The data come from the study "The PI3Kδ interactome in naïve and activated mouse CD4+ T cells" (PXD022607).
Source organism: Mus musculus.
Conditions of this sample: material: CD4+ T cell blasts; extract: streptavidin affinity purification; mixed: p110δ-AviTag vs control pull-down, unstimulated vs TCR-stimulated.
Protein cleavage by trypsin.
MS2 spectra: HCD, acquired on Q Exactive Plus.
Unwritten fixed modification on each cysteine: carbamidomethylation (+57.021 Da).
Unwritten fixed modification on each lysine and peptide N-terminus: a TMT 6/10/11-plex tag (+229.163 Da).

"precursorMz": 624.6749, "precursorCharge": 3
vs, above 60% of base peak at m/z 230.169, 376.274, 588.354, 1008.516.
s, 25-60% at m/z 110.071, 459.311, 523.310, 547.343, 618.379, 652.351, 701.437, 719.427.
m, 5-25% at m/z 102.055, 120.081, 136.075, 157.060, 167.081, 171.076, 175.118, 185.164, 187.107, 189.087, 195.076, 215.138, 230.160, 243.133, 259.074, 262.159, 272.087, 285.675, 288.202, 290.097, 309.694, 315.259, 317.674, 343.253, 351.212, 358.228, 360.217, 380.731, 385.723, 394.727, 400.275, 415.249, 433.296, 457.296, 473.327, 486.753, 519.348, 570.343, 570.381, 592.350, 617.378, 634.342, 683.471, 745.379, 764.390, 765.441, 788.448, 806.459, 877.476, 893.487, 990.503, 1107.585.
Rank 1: LGFATSSDVIEM[Oxidation]K
Confidence in the match: 0.99
Could also be: none in contention
Calculated mass: 1871.0116 Da | Bonds covered: 12 of 12 | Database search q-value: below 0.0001 | Observed mass: 1871.003 Da
Labelled peaks: 376.274 -> y1, 523.310 -> y2, 262.159 -> y2++, 652.351 -> y3, 765.441 -> y4, 343.253 -> b1, 400.275 -> b2, 547.343 -> b3, 618.379 -> b4, 719.427 -> b5, 806.459 -> b6, 893.487 -> b7, 1008.516 -> b8, 1107.585 -> b9, 459.311 -> y2-CH4SO, 230.160 -> y2-CH4SO++, 588.354 -> y3-CH4SO, 634.342 -> y3-H2O, 317.674 -> y3-H2O++, 701.437 -> y4-CH4SO, 788.448 -> b6-H2O, 990.503 -> b8-H2O, 315.259 -> a1, 519.348 -> a3, 171.076 -> internal TS-H2O, 189.087 -> internal TS, 215.138 -> internal IE-CO, 243.133 -> internal IE, 272.087 -> internal SSD-H2O, 290.097 -> internal SSD, 102.055 -> immonium E, 120.081 -> immonium F, 230.169 -> whole tag